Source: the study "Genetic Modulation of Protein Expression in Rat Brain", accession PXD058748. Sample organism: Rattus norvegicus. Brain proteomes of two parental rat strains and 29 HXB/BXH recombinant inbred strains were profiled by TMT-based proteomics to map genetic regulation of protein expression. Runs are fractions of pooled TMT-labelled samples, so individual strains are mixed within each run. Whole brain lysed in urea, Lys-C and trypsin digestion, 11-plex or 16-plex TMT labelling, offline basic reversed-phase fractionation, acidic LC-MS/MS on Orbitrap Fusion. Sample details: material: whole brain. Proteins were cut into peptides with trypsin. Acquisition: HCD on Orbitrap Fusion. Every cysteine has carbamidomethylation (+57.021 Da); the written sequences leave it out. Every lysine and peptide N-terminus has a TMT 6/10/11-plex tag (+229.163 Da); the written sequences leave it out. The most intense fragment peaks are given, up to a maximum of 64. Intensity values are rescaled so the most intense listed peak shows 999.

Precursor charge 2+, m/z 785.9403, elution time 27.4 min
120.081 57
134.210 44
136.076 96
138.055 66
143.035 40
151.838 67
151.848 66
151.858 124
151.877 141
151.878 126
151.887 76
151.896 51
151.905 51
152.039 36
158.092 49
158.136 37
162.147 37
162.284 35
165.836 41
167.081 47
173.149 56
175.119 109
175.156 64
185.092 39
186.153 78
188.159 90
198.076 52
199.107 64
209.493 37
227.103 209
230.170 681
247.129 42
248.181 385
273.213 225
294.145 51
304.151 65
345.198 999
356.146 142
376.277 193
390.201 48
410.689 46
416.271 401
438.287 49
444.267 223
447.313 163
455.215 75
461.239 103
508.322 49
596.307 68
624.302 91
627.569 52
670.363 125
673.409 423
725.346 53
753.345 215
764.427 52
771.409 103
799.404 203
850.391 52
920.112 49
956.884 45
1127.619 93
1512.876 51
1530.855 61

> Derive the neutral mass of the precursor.
1569.866 Da, calculated as (m/z − 1.00728) × 2.

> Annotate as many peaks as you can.
376.277 y1 +K, 447.313 y2 +A, 673.409 y4 +PE, 1127.619 y8, 345.198 b1 +D, 444.267 b2 +V, 670.363 b4 +PE, 799.404 b5 +E, 416.271 a2, 771.409 a5, 356.146 internal-PEE, 455.215 internal-VPEE, 230.170 tag ion

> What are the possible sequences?
DVPEEVPEAK
Certainty: firm

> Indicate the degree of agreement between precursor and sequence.
The m/z should be 785.9401 in theory, so the error is +0.3 ppm.

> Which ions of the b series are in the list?
b1, b2, b4 and b5.